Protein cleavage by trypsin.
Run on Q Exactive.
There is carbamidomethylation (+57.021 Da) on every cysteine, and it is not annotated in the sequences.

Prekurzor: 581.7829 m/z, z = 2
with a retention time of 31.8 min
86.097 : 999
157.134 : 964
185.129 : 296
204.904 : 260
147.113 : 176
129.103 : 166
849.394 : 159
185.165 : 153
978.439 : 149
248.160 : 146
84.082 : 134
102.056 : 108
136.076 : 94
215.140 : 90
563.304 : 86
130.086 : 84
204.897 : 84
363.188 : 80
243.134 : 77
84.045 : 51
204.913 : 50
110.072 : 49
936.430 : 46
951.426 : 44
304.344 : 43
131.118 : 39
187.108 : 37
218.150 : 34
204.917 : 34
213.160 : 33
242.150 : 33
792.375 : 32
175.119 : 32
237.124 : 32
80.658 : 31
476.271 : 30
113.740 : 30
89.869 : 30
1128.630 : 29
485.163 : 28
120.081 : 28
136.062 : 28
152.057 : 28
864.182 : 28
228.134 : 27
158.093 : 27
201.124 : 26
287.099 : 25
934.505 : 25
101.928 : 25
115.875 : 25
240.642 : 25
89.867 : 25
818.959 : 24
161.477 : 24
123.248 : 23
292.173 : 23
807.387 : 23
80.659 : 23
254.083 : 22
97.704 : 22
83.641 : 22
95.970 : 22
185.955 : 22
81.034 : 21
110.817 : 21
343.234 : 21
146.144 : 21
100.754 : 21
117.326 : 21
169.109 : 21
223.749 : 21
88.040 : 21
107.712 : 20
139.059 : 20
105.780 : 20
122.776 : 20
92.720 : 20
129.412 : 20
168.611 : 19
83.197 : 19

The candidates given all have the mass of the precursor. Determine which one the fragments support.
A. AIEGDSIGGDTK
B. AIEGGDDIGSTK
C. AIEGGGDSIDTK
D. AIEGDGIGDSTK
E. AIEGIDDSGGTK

Final answer: C, AIEGGGDSIDTK.

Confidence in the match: 0.99
Matched peaks:
86.097	imm(L/I)
157.134	a2
185.129	b2
147.113	y1
129.103	y1-18
849.394	y9
978.439	y10
248.160	y2
84.082	imm(K-17)
102.056	imm(E)
215.140	int IE-28
563.304	y5
130.086	y1-17
363.188	y3
243.134	int IE
84.045	imm(E-18)
792.375	y8
476.271	y4
201.124	int SI
287.099	int GGGD
88.040	imm(D)